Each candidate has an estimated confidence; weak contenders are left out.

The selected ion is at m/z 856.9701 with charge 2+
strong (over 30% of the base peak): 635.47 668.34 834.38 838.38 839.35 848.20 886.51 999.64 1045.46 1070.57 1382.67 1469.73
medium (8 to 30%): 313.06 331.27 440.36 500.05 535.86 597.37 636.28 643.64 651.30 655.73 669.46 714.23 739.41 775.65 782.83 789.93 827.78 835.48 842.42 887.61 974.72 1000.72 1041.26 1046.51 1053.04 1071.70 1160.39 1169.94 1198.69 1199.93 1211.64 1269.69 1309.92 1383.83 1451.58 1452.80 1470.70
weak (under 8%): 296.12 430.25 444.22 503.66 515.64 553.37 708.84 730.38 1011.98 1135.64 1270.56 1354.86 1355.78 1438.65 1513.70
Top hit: [+26.0157]-RQELDAFLAQALSPK
Match confidence: 75%
Could also be: none in contention
Assignments: 331.27 = y3, 440.36 = b3, 444.22 = y4, 535.86 = b9^2, 553.37 = b4, 635.47 = b11^2, 643.64 = y6, 651.30 = b5-NH3, 668.34 = b5, 669.46 = b5 iso1, 714.23 = y7, 739.41 = b6, 848.20 = prec-H2O^2, 886.51 = b7, 887.61 = b7 iso1, 974.72 = y9, 999.64 = b8, 1000.72 = b8 iso1, 1045.46 = y10, 1046.51 = y10 iso1, 1070.57 = b9, 1071.70 = b9 iso1, 1198.69 = b10, 1269.69 = b11, 1270.56 = b11 iso1, 1354.86 = a12, 1382.67 = b12, 1383.83 = b12 iso1, 1469.73 = b13, 1470.70 = b13 iso1, 1513.70 = y14-NH3

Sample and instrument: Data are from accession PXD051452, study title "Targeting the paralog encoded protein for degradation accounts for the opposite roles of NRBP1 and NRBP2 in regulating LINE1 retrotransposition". The material is from Homo sapiens. Sample conditions: strain: MCF-7; material: cells; extract: immunoprecipitate, in-gel trypsin digest. Proteins were subjected to digestion with trypsin. The fragment scans are low resolution (about ±0.5 m/z).